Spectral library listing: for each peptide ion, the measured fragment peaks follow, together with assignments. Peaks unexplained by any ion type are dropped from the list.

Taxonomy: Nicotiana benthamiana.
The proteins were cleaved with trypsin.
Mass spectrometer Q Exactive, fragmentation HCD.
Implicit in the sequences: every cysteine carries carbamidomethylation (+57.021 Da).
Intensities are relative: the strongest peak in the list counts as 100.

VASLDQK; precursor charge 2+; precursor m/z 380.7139
171.113 ... 36 = b2,
173.130 ... 21 = int SL-CO,
201.124 ... 18 = int SL,
240.133 ... 13 = b3-H2O,
257.161 ... 24 = y2-H2O,
258.144 ... 39 = b3,
275.170 ... 41 = y2,
316.151 ... 9 = int SLD,
390.199 ... 28 = y3,
503.285 ... 12 = y4,
590.315 ... 100 = y5,
643.338 ... 16 = y6-H2O,
661.353 ... 89 = y6
Probability correct: 0.99

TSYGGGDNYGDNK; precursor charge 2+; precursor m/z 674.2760
161.092 ... 30 = a2,
189.087 ... 23 = b2,
193.096 ... 4 = int YG-CO,
221.092 ... 11 = int YG,
261.156 ... 16 = y2,
334.139 ... 14 = b3-H2O,
376.182 ... 5 = y3,
433.204 ... 18 = y4,
580.236 ... 12 = y11^2,
596.270 ... 11 = y5,
710.311 ... 17 = y6,
825.332 ... 7 = y7,
882.359 ... 13 = y8,
939.380 ... 39 = y9,
979.372 ... 6 = y10-NH3,
996.401 ... 100 = y10,
1159.464 ... 29 = y11
Probability correct: 0.99